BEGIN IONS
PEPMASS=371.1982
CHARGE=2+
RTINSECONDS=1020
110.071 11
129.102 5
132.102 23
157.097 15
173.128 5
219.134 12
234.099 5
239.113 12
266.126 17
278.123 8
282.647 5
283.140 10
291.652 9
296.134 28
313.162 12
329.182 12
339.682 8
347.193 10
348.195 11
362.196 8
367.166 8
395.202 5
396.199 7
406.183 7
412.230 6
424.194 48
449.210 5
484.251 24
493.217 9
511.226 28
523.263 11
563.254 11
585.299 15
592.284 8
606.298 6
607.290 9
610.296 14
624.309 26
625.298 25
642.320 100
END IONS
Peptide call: VGTHQSL, probability 0.99
Mods: none; Monoisotopic mass: 740.3817 Da; Mass error: +0.2 ppm; Intensity explained: 73%; Neutral mass: 740.382 Da; Order not shown by the fragments: none
Assigned peaks:
ion	m/z
immonium H	110.071
a_2	129.102
y_1	132.102
b_2	157.097
y_2	219.134
int(TH)	239.113
int(HQ)	266.126
int(GTH-H2O)	278.123
int(GTH)	296.134
y_3-H2O	329.182
y_3	347.193
p-H2O++	362.196
b_4	395.202
int(GTHQ)	424.194
y_4	484.251
b_5	523.263
y_5	585.299
b_6-H2O	592.284
b_6	610.296
y_6-H2O	624.309
y_6-NH3	625.298
y_6	642.320

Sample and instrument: The sample: run type: standard. Fragmentation: HCD. These are synthetic peptides, not a digest.